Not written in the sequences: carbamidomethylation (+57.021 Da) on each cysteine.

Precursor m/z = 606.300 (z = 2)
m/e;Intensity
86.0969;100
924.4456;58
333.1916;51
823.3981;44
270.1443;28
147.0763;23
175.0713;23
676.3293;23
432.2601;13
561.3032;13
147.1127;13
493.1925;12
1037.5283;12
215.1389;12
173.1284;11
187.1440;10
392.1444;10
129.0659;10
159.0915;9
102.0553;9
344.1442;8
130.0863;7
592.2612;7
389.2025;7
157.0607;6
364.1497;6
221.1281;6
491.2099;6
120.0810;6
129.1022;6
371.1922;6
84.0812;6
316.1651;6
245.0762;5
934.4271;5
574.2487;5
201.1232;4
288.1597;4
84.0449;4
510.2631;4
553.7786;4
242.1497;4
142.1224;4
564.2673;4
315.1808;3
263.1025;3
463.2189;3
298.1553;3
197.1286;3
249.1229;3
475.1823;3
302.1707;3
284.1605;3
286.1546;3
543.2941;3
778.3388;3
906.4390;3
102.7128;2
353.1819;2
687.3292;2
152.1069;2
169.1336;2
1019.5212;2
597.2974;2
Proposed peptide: SSLTFDEVWK
Reliability: 0.99
Mods: none
Chemical formula: C56H82N12O18
Calculated monoisotopic mass: 1210.5870 Da
Intensity explained: 90%
Bond coverage: 8 of 9
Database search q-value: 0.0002
Organism: Segatella baroniae
Order not shown by the fragments: none
Peak assignments:
ion	m/z
immonium E-H2O	84.0449
immonium K-NH3	84.0812
immonium L/I	86.0969
immonium E	102.0553
immonium F	120.0810
y1-H2O+	129.1022
y1-NH3+	130.0863
a2+	147.0763
y1+	147.1127
b2-H2O+	157.0607
immonium W	159.0915
internal SL-CO	173.1284
b2+	175.0713
internal LT-CO	187.1440
internal LT-H2O	197.1286
internal SL	201.1232
internal LT	215.1389
internal TF-CO	221.1281
internal DE	245.0762
internal TF	249.1229
internal FD	263.1025
b3-H2O+	270.1443
internal SLT-H2O	284.1605
internal VW	286.1546
internal SLT	302.1707
y2-H2O+	315.1808
y2-NH3+	316.1651
y2+	333.1916
internal DEV	344.1442
internal TFD	364.1497
b4-H2O+	371.1922
b4+	389.2025
internal FDE	392.1444
y3+	432.2601
internal FDEV	491.2099
internal TFDE	493.1925
y8-H2O++	510.2631
y4-H2O+	543.2941
y9-H2O++	553.7786
y4+	561.3032
parent-H2O++	597.2974
y5+	676.3293
y6+	823.3981
y7-H2O+	906.4390
y7+	924.4456
y8-H2O+	1019.5212
y8+	1037.5283

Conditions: Sample source (organism): Segatella baroniae B14. Experimental condition: strain: B14; material: cells; medium: M2-B. Proteins were proteolysed with trypsin. The spectra come from Q Exactive HF, and fragmentation was by HCD.